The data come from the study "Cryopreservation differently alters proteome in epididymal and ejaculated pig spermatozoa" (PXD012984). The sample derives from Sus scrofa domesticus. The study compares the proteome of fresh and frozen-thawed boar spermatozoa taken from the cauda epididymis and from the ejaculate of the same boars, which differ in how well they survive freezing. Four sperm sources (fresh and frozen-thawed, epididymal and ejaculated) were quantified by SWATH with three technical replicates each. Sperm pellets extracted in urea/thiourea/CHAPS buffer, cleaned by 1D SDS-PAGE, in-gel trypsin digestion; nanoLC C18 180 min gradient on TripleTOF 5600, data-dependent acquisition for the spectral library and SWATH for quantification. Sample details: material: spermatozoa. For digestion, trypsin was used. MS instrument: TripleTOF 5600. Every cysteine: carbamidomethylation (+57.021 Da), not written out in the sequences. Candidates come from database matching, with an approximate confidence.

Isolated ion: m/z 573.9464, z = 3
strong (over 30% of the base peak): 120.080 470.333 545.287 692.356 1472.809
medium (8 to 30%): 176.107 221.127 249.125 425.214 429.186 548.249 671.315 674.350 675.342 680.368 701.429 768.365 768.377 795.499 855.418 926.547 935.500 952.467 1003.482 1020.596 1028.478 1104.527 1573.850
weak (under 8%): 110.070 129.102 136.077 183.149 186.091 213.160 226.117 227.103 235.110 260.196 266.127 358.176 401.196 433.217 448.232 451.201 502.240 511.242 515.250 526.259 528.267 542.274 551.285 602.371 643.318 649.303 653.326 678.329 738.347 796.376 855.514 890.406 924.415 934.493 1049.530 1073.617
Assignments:
- y3, 448.23
- y4, 545.29
- y5, 692.36
- y6, 855.42
- y7, 952.47
- y8, 1049.53
- y12²⁺, 796.38
- b3, 266.13
- b4, 429.19
- b5, 542.27
- b6, 671.32
- b7, 768.37
- b8²⁺, 433.22
- b9, 1028.48
- y4-NH3, 528.27
- a4, 401.20
- a6, 643.32
- int EP, 227.10
- int PPY, 358.18
- imm. H, 110.07
- imm. F, 120.08
- imm. Y, 136.08
Matches: {"AGHYIEPPYFPLCR": 0.99}
PTMs: only the fixed ones | Elemental formula: C81H114N20O20S | Error: -3.8 ppm | Matched intensity: 45% | Bond coverage: 10 of 13 | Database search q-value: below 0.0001 | Observed mass: 1718.817 Da | Residues the ladder does not order: A1-G2, L12-R14